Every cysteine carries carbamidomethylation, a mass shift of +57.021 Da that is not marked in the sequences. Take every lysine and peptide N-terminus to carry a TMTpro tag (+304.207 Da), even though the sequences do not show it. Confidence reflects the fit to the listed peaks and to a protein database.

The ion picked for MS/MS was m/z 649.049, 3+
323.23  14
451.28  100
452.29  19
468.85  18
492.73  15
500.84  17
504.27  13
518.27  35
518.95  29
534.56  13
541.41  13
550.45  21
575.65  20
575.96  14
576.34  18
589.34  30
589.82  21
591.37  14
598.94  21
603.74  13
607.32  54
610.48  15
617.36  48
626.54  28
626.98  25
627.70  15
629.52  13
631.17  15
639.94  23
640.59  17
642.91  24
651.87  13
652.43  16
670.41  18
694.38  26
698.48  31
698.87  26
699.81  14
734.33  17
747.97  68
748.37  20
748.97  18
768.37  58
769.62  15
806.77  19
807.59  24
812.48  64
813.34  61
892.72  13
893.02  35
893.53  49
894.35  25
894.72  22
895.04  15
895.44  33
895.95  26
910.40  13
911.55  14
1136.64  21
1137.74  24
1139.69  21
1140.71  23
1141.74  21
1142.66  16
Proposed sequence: VHVQPAVDTSGVK
Estimated confidence: 99%
Next best: none close
Elemental formula: C74[13C]14H147N19[15N]4O25; Bond coverage: 8 of 12
Annotated peaks:
451.28: y1
550.45: y2
607.32: y3
694.38: y4
910.40: y6
768.37: b4
468.85: b6^2
518.27: b7^2
575.96: b8^2
626.54: b9^2
698.48: b11^2
747.97: b12^2
617.36: b9-H2O^2
589.34: y9^2 or y3-H2O
452.29: y1 iso1

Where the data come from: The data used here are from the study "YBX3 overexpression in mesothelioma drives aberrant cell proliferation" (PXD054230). This sample is of Homo sapiens origin. OOPS (AGPC phase partition) interfaces and inputs solubilised in RapiGest, reduced, alkylated, trypsin digested, TMTpro labelled, high-pH reverse-phase fractionated; nano-LC C18 on Orbitrap Eclipse, DDA with TMT MS2/MS3. Sample details: material: cultured cells; mixed conditions: mesothelioma patient-derived cell lines 7T, 8T, 13T and healthy primary control cells. The digesting enzyme was trypsin. How were the ions fragmented? By CID. The fragment scans are low resolution (about ±0.5 m/z).